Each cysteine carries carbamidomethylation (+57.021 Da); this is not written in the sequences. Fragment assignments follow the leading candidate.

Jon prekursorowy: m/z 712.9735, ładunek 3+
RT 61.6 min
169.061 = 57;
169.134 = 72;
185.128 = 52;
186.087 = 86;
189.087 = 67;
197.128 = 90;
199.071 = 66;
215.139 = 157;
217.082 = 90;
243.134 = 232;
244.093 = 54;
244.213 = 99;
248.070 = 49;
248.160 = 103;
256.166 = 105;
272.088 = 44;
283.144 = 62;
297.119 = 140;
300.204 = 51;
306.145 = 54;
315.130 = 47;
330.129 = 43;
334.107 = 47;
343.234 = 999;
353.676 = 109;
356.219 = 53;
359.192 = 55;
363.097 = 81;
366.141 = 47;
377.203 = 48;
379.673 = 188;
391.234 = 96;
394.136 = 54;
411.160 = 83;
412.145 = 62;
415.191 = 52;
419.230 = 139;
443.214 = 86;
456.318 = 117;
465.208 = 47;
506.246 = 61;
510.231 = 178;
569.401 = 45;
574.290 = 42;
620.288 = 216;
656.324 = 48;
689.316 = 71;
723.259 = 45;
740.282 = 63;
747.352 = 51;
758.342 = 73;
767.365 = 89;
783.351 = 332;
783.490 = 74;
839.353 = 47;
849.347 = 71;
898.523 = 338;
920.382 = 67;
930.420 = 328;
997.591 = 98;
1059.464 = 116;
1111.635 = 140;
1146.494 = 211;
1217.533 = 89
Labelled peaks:
215.139	a2
243.134	b2
248.160	y2
334.107	internal AM[+15.9949]D
356.219	b3
359.192	y3-H2O
377.203	y3
506.246	y4
574.290	b5
620.288	y5
689.316	b6
783.351	y6
849.347	b7
920.382	b8
930.420	y7
1059.464	y8
1146.494	y9
1217.533	y10
Top hit: IEIAM[+15.9949]DCAASEFYNEETK (99%)
Precursor mass error: -1.9 ppm
Cleavages seen: 14 of 17
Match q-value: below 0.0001
Neutral mass: 2135.899 Da
Probable co-eluting peptide: EGQNVDDVLIPVK (2+), giving b3 315.130, y3 343.234, y4 456.318, y5 569.401, y8 898.523, y9 997.591, y10 1111.635

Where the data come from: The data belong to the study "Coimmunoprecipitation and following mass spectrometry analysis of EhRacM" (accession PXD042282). Taxonomy: Entamoeba histolytica HM-1:IMSS. Experimental condition: strain: HM-1:IMSS; material: trophozoites; genotype: empty vector (pEhEx-HA mock); treatment: DSP crosslinking; medium: BIS medium; extract: anti-HA co-immunoprecipitation eluate. The proteins underwent trypsin digestion. Instrument for these spectra: Orbitrap Fusion Lumos.